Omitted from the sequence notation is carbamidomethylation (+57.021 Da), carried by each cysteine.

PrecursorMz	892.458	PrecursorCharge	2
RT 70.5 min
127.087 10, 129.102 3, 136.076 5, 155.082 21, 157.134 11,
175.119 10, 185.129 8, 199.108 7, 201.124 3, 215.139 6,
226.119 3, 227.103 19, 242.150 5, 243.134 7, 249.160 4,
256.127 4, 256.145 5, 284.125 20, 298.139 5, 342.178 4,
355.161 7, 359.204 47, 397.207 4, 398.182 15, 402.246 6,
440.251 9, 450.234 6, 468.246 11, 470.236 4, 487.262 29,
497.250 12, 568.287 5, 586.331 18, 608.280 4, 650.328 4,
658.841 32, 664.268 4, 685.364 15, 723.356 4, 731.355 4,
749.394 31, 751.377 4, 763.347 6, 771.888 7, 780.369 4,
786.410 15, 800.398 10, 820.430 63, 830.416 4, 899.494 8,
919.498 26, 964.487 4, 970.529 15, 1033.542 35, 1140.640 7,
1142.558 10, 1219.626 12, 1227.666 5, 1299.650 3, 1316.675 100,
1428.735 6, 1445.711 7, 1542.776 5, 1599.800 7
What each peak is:
175.119	y(1)
359.204	y(3)
487.262	y(4)
586.331	y(5)
749.394	y(6)
820.430	y(7)
919.498	y(8)
1033.542	y(9)
1219.626	y(10)
1316.675	y(11)
658.841	y(11)++
1445.711	y(12)
723.356	y(12)++
1542.776	y(13)
771.888	y(13)++
1599.800	y(14)
800.398	y(14)++
185.129	b(2)
242.150	b(3)
468.246	b(5)
751.377	b(7)
964.487	b(9)
342.178	y(3)-NH3
470.236	y(4)-NH3
1299.650	y(11)-NH3
650.328	y(11)-NH3++
450.234	b(5)-H2O
157.134	a(2)
440.251	a(5)
127.087	int. GP-CO
155.082	int. GP
199.108	int. PE-CO
226.119	int. QP
227.103	int. PE
284.125	int. GPE
397.207	int. LGPE
398.182	int. PWN
497.250	int. PWNV
568.287	int. PWNVA
731.355	int. PWNVAY
136.076	Y immonium
Top candidate: ALGPEPWNVAYVQPSR
Confidence in the match: firm
PTMs: none; Molecular formula: C82H122N22O23; Theoretical neutral mass: 1782.9053 Da; Share of listed intensity explained: 81%; Backbone bonds with an ion: 13 of 15; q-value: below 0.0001; Species: Myxococcus xanthus; Precursor neutral mass: 1782.901 Da; Stretches of unproven order: A1-L2, P14-S15
Probable co-eluting peptide: ELLSNSGLAITPADNLR/2 at m/z 892.48, with b(2) 243.134, y(3) 402.246, y(6) 685.364, y(7) 786.410, y(8) 899.494, y(9) 970.529, y(11) 1140.640, y(12) 1227.666, y(14) 1428.735

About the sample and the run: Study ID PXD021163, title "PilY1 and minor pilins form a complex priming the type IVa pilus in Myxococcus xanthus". The biological source of the sample is Myxococcus xanthus DK 1622. Conditions of this sample: strain: DK1622 derivative. The proteins had been digested by trypsin. Mass spectrometer: Q Exactive.